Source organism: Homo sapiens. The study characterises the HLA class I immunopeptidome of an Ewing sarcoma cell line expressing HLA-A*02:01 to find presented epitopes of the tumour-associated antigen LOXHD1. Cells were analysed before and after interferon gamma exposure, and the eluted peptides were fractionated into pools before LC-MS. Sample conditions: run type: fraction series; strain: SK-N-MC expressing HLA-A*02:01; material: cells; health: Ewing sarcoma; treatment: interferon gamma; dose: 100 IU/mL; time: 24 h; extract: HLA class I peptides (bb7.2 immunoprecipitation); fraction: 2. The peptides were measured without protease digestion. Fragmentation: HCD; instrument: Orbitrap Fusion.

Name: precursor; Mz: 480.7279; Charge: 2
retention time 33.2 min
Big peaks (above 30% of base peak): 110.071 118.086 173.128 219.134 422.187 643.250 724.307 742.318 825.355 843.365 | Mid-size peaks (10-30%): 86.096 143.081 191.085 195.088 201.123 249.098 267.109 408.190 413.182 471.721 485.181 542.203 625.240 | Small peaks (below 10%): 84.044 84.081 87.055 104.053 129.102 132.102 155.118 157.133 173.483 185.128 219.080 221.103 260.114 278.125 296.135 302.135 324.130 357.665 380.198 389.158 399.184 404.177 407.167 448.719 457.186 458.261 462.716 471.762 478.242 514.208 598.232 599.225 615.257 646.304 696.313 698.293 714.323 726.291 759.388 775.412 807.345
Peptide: SMEHGTVTV (near certain, 99%)
Modified residues: none | Theoretical neutral mass: 959.4382 Da | Error: +3.1 ppm | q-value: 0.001 | Observed mass: 959.441 Da | Stretches of unproven order: S1-M2, E3-H4
Ion assignments:
immonium E-H2O	84.044
immonium M	104.053
immonium H	110.071
y1	118.086
a2	191.085
internal HG	195.088
y2-H2O	201.123
b2	219.080
y2	219.134
internal EH-H2O	249.098
internal EH	267.109
internal HGT-H2O	278.125
internal HGT	296.135
internal EHG	324.130
b8-H2O++	413.182
b8++	422.187
a4	457.186
y5-H2O	458.261
precursor-H2O++	471.721
b4	485.181
a5	514.208
b5	542.203
a6	615.257
b6-H2O	625.240
b6	643.250
a7	714.323
b7-H2O	724.307
b7	742.318
b8-H2O	825.355
b8	843.365